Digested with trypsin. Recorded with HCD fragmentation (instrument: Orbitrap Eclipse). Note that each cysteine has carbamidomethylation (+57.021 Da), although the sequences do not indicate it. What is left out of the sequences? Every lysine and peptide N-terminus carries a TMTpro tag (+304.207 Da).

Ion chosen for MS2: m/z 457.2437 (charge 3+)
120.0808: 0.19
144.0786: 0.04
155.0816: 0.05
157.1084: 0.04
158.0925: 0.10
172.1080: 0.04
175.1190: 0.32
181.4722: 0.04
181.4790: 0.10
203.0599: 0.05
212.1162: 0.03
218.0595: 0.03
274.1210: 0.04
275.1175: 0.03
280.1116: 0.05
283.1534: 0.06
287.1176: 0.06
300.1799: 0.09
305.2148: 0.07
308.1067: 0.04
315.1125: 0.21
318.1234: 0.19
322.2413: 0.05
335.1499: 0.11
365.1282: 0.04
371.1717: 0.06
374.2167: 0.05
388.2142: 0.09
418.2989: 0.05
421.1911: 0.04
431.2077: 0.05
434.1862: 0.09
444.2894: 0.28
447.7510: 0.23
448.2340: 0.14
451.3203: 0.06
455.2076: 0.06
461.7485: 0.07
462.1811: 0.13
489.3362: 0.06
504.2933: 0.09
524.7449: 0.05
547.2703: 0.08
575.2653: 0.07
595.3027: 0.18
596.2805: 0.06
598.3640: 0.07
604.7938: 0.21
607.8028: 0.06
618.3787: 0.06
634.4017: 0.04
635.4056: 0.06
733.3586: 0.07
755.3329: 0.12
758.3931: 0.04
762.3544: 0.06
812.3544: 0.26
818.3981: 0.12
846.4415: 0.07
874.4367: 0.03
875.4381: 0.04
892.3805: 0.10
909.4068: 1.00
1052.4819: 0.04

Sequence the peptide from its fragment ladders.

The neutral mass is 1368.709 Da for the 3+ precursor at m/z 457.2437.

y series (read from the C-terminus; start 19.018, water plus a proton):
y1 175.1190: +156.1012 = R
y2 335.1499: +160.0309 = C(+57.02)
y3 448.2340: +113.0841 = L/I
y4 595.3027: +147.0687 = F
y5 755.3329: +160.0302 = C(+57.02)
y6 812.3544: +57.0215 = G
y7 909.4068: +97.0524 = P
From the final y ion to the whole peptide (MH+): 460.31 = R with the terminal +304.21

Matched to RPGCFLCR, 1368.708 Da calc. Note that the steps do not separate L from I.

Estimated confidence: 0.99
Marked peaks:
* 120.0808 = F immonium
* 155.0816 = PG internal
* 157.1084 = y1-H2O
* 158.0925 = y1-NH3
* 175.1190 = y1
* 218.0595 = GC internal
* 274.1210 = LC internal
* 280.1116 = CF-CO internal
* 305.2148 = intact tag
* 308.1067 = CF internal
* 315.1125 = PGC internal
* 318.1234 = y2-NH3
* 335.1499 = y2
* 365.1282 = GCF internal
* 388.2142 = b4 2+
* 421.1911 = CFL internal
* 431.2077 = y3-NH3
* 448.2340 = y3
* 455.2076 = y7 2+
* 461.7485 = b5 2+
* 462.1811 = PGCF internal
* 575.2653 = PGCFL internal
* 595.3027 = y4
* 598.3640 = b3-NH3
* 755.3329 = y5
* 758.3931 = b4-NH3
* 812.3544 = y6
* 892.3805 = y7-NH3
* 909.4068 = y7